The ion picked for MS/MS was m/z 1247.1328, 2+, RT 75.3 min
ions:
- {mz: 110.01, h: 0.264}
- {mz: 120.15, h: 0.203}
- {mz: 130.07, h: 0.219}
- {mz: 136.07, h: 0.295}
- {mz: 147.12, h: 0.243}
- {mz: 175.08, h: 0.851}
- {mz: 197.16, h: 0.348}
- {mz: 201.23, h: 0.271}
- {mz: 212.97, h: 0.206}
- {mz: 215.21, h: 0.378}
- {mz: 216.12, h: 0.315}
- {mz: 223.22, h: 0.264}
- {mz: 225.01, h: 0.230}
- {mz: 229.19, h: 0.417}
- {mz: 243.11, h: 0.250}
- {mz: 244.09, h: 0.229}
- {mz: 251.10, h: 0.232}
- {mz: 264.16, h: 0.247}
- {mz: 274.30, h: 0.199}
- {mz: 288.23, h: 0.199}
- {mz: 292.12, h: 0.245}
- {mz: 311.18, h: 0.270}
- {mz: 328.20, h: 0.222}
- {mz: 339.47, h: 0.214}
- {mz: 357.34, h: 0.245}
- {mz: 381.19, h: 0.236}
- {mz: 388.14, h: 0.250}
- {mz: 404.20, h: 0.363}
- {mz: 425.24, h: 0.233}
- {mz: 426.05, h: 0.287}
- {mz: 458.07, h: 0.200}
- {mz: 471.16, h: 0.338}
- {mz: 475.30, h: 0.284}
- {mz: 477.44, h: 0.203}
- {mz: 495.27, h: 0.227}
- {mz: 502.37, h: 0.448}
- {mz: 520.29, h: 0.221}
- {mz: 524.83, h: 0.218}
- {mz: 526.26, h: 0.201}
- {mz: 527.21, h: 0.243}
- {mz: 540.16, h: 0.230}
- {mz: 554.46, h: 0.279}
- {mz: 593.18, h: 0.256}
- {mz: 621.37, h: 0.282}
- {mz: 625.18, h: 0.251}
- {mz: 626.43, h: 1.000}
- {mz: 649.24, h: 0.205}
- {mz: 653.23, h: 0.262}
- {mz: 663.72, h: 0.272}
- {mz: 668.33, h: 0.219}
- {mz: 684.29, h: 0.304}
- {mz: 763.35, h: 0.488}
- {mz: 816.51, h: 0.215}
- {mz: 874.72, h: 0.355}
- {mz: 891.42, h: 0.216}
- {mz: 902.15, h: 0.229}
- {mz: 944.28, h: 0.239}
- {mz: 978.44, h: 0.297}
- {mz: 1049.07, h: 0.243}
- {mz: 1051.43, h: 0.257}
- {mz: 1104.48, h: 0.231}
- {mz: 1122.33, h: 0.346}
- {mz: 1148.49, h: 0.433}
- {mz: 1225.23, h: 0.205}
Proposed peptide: QYLNFSSNDYLGLSQHPQIIR
How sure: strong
Competing matches: none close
Modified residues: none; Elemental formula: C112H169N31O34; Intensity explained: 30%; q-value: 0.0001; Precursor neutral mass: 2492.251 Da; Residues the ladder does not order: Q1-Y2, L3-L11, G12-L13, P17-I19
Marked peaks:
  175.08 y1
  288.23 y2
  626.43 y5
  763.35 y6
  891.42 y7
  978.44 y8
  1148.49 y10
  292.12 b2
  388.14 b3-NH3
  649.24 b5-NH3
  1051.43 b9-H2O
  264.16 a2
  110.01 imm(H)
  120.15 imm(F)
  136.07 imm(Y)

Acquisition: Species sampled: Salmonella phage SPN3US. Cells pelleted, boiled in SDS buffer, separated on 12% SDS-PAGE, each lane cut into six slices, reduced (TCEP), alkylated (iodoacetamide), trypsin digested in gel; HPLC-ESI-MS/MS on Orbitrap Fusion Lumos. Sample conditions: material: cells; medium: M9CA medium with glucose. The protein sample was treated with trypsin for digestion. The data come from Orbitrap Fusion Lumos. Expect fragment mass errors of up to 0.5 m/z.